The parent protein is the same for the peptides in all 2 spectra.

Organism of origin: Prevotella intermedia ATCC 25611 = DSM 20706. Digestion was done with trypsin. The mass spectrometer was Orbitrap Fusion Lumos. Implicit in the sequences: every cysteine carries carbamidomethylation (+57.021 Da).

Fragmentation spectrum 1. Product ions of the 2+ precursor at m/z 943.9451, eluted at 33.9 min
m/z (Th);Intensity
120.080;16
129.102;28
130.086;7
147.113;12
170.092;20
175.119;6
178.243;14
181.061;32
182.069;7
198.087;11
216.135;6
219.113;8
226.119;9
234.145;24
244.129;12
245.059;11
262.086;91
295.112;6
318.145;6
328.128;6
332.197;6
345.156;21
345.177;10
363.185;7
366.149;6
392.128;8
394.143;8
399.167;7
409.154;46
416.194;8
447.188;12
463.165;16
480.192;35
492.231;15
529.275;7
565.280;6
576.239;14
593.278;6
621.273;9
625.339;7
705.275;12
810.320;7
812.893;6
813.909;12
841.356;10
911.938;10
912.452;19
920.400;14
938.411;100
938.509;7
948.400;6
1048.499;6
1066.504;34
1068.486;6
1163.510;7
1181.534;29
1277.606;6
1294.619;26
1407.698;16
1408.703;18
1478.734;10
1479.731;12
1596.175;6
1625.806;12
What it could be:
1) NM(ox)FALLDKPGYEEESK	99%
Assigned peaks: Imm-F at 120.080; y1-H2O+ at 129.102; y1-NH3+ at 130.086; y1+ at 147.113; b2-CH4SO+ at 198.087; y2-H2O+ at 216.135; internal FA at 219.113; y2+ at 234.145; internal DK at 244.129; b2-NH3+ at 245.059; b2+ at 262.086; internal M(ox)F at 295.112; internal PGY at 318.145; internal FAL at 332.197; b3-CH4SO+ at 345.156; y3-H2O+ at 345.177; y3+ at 363.185; internal M(ox)FA at 366.149; b3-NH3+ at 392.128; b3+ at 409.154; b4-CH4SO+ at 416.194; internal PGYE at 447.188; b4-NH3+ at 463.165; b4+ at 480.192; y4+ at 492.231; b5-CH4SO+ at 529.275; a5+ at 565.280; b5+ at 593.278; y5+ at 621.273; internal PGYEEE at 705.275; y7+ at 841.356; y8-H2O+ at 920.400; y8+ at 938.411; y9-H2O+ at 1048.499; y9+ at 1066.504; y10+ at 1181.534; y11+ at 1294.619; y12+ at 1407.698; y12+ M+1 at 1408.703; y13+ at 1478.734; y13+ M+1 at 1479.731; y14+ at 1625.806

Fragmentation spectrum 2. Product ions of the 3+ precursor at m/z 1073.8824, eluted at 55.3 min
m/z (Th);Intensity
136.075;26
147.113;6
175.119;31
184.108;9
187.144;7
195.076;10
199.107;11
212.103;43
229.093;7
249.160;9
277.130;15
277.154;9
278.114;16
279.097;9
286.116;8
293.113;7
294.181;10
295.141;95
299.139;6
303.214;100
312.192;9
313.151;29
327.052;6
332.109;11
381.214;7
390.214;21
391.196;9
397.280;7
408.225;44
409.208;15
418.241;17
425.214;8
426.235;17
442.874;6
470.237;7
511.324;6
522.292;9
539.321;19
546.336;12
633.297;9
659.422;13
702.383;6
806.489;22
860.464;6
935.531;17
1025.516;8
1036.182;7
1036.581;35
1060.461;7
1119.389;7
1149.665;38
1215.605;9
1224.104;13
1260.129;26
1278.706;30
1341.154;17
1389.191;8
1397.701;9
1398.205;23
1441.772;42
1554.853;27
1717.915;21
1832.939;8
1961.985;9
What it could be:
1) NPTILYAGNNISEDYLYELTEFLKDKR	99%
Assigned peaks: Imm-Y at 136.075; y1+ at 175.119; a2+ at 184.108; b2-NH3+ at 195.076; internal PT at 199.107; b2+ at 212.103; internal NN at 229.093; internal LY-CO at 249.160; internal LY at 277.154; internal DY at 279.097; internal GNN at 286.116; internal YE at 293.113; internal PTI-H2O at 294.181; b3-H2O+ at 295.141; y2+ at 303.214; internal PTI at 312.192; b3+ at 313.151; internal SED at 332.109; b4-H2O+ at 408.225; b4-NH3+ at 409.208; y3+ at 418.241; b4+ at 426.235; a5+ at 511.324; b5-NH3+ at 522.292; b5+ at 539.321; y4+ at 546.336; y5+ at 659.422; b6+ at 702.383; y6+ at 806.489; y7+ at 935.531; y8+ at 1036.581; y9+ at 1149.665; y20-NH3++ at 1215.605; y20++ at 1224.104; y10+ at 1278.706; y22++ at 1341.154; y23-NH3++ at 1389.191; y23++ at 1397.701; y23++ M+1 at 1398.205; y11+ at 1441.772; y12+ at 1554.853; y13+ at 1717.915; y14+ at 1832.939; y15+ at 1961.985

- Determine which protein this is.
  Glucose-6-phosphate isomerase (pgi, A0A2G9IE43).

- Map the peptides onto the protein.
  NPTILYAGNNISEDYLYELTEFLKDKR (108-134), NMFALLDKPGYEEESK (427-442).

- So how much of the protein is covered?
  43 of the 448 residues, or 10%.